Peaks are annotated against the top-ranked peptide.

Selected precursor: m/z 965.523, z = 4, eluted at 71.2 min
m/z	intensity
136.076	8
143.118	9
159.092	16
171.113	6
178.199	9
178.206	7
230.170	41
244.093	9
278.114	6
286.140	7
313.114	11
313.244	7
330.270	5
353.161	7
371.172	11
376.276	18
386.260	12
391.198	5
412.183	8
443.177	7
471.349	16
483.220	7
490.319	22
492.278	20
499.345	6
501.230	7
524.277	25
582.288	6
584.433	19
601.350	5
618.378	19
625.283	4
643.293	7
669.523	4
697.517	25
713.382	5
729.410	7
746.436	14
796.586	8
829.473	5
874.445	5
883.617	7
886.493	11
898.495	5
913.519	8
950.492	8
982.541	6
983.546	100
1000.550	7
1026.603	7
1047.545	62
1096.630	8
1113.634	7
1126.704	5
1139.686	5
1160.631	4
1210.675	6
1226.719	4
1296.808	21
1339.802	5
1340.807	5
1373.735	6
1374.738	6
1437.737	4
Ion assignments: 136.076 Imm-Y | 143.118 a2 | 159.092 Imm-W | 171.113 b2 | 230.170 intact tag | 286.140 b3 | 353.161 int PSW-H2O | 371.172 int PSW | 376.276 y1 | 391.198 int IYN | 443.177 int PESE | 483.220 b5-H2O | 490.319 y2 | 492.278 y7-CH4SO++ | 501.230 b5 | 524.277 y7++ | 582.288 b6-H2O | 584.433 int LLK(+229.16) | 601.350 y3-NH3 | 618.378 y3 | 643.293 int PESELS | 697.517 int LLLK(+229.16) | 713.382 b7 | 729.410 y4-NH3 | 746.436 y4 | 829.473 y5-CH4SO | 886.493 y6-CH4SO | 950.492 y6 | 983.546 y7-CH4SO | 1047.545 y7 | 1096.630 y8-CH4SO | 1160.631 y8 | 1210.675 y9-CH4SO | 1296.808 b10 | 1373.735 y10-CH4SO | 1374.738 y10-CH4SO M+1 | 1437.737 y10
Best hit: AVDQSVLLLK(+229.16)PESELSPSWIYNLPGM(+15.99)QQNK(+229.16)
Confidence: 0.85
Competing matches: AVDQSVLLLK(+229.16)PESELSPSWIYNLP(+15.99)GMQQNK(+229.16), 0.05
The doubt is over which residue is modified.
PTMs: a TMT 6/10/11-plex tag on K10, oxidation on M26 and a TMT 6/10/11-plex tag on K30
Elemental formula: C168[13C]8H282N40[15N]2O52S
Calculated monoisotopic mass: 3858.0643 Da
Intensity explained: 75%
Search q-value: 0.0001
Protein match: Murinoglobulin-1 (Mug1, P28665)

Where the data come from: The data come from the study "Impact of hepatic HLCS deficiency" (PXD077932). Origin (species): Mus musculus. The sample: run type: fraction series; material: liver; genotype: Hlcs floxed; time: 24 h fasted; tmt mix: eGFP-injected control and iCre-injected Hlcs liver knockout; fraction: 8. Digestion protease: trypsin. MS/MS on Orbitrap Fusion Lumos, fragmentation by HCD.